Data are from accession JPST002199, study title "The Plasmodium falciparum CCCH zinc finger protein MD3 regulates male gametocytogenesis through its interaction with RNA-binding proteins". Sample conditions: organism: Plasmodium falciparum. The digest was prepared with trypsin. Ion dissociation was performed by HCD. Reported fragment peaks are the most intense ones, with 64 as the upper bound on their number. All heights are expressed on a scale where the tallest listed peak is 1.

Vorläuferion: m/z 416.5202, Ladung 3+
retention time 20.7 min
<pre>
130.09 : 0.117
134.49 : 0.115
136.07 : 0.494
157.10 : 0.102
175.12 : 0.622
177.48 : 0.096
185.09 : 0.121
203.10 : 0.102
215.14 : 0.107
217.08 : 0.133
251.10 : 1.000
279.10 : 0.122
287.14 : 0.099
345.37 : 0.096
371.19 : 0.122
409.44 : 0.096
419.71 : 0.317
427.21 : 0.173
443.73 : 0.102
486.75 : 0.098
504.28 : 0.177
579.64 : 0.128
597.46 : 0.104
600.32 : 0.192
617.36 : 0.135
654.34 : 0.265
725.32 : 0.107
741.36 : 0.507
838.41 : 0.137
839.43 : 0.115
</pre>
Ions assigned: 175.12 = y1; 427.21 = y3; 654.34 = y5; 741.36 = y6; 371.19 = y6++; 838.41 = y7; 419.71 = y7++; 279.10 = b2; 251.10 = a2; 157.10 = PS-CO internal; 185.09 = PS internal; 136.07 = immonium Y
Likeliest peptide: DYMPSNLHDR (prob. 99%)
Formula: C52H78N16O18S; Share of listed intensity explained: 65%; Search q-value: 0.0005; Residues the ladder does not order: D1-Y2, N6-L7, H8-D9